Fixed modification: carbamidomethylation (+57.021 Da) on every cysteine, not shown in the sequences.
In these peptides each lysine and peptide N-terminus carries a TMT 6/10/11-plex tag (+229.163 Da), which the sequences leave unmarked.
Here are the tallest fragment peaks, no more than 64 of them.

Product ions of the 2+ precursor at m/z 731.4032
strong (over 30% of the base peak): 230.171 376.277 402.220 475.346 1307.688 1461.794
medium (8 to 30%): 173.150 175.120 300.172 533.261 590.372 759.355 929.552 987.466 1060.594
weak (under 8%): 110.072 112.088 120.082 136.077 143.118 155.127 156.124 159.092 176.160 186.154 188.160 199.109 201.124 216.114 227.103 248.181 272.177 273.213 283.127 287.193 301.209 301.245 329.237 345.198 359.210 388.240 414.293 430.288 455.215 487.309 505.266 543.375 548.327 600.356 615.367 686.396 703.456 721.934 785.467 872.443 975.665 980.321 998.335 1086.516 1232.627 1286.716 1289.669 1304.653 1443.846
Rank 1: GDMPEIDVK [99%]
PTMs: only the fixed ones; Calculated mass: 1460.7951 Da; Share of listed intensity explained: 47%; Bond coverage: 7 of 8; Order not fixed by the main ion series: P4-E5
Ion assignments:
230.171  whole tag
287.193  b1
376.277  y1
402.220  b2
455.215  int. PEID
475.346  y2
505.266  a3
533.261  b3
590.372  y3
703.456  y4
759.355  b5
872.443  b6
929.552  y6
987.466  b7
1060.594  y7

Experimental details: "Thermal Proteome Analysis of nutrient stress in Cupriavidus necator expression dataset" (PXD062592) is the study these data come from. The sample was taken from Cupriavidus necator H16. The sample: strain: H16; material: cells. Proteolytic enzyme: trypsin. Acquired on Q Exactive. These are deconvoluted peaks, so an ion of higher charge, the precursor included, can appear at its 1+ m/z.